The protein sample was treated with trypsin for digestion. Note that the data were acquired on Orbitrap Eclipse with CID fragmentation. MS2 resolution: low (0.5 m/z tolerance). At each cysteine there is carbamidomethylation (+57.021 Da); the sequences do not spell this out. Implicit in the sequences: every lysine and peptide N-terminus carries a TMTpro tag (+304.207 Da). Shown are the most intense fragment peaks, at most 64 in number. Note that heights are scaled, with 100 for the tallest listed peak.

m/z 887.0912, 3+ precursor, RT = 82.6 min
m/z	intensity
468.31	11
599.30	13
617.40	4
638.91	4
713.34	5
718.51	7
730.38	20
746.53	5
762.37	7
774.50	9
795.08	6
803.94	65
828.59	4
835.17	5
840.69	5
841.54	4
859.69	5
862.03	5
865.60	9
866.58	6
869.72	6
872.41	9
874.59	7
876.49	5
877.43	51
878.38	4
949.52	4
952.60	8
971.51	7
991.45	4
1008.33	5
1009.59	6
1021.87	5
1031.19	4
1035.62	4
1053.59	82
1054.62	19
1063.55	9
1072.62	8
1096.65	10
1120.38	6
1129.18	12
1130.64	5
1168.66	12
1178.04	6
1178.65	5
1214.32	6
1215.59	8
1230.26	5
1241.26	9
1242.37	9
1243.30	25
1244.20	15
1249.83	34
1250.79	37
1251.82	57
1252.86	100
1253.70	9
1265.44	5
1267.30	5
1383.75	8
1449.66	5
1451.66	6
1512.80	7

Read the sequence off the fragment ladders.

For precursor m/z 887.0912 and charge 3+: neutral mass 2658.252 Da.

The y-ion series, read from the C-terminus, with a start of 19.018 (water plus a proton):
y? 617.40: +598.38 = an unassigned stretch
y? 718.51: +101.11 = T
y? 865.60: +147.09 = F
y? 952.60: +87.00 = S
y? 1053.59: +100.99 = T
y? 1168.66: +115.07 = D
y? 1383.75: +215.09 = a gap (could be N + T, or Q + S, in either order)
y? 1512.80: +129.05 = E
Going from the last y ion to the whole peptide (MH+): 1146.46 = an unassigned stretch

b series, N-terminal residue first, counted from a proton (1.007):
b1 468.31: +467.30 = Y with the terminal +304.21
b2 599.30: +130.99 = M
b3 762.37: +163.07 = Y
b4 877.43: +115.06 = D
b5 991.45: +114.02 = N

Given the precursor mass, the b ion at 991.45 and the y ion at 1512.80 break bonds that are 156.02 apart: R

Putting the steps together: YMYDNRE[gap 215.09]DTSFT[gap 598.38]. This is not a full sequence.

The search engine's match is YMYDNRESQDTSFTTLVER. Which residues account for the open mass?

215.09: SQ, 215.091 by calculation
598.38: TLVER, 598.344 by calculation
The peptide's calculated mass is 2658.256 Da.

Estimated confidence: firm
Identified fragments: 1053.59: y9 | 803.94: b10^2+ | 877.43: b4 | 1243.30: b18^2+ | 1054.62: y9 isotope | 599.30: b2 | 1129.18: b16^2+ | 1168.66: y10 | 468.31: b1 | 1096.65: y18^2+ | 1063.55: b15-H2O^2+ | 865.60: y7 | 952.60: y8 | 1383.75: y12 | 1072.62: b15^2+ | 971.51: b13^2+ | 1512.80: y13 | 718.51: y6 | 762.37: b3 | 866.58: y7 isotope | 1130.64: b6-NH3 | 746.53: b9^2+ | 835.17: y14^2+ | 1178.65: b17^2+ | 878.38: b4 isotope | 991.45: b5 | 617.40: y5 | 1035.62: y9-H2O | 638.91: b7^2+ | 949.52: y16^2+ | 1031.19: y17^2+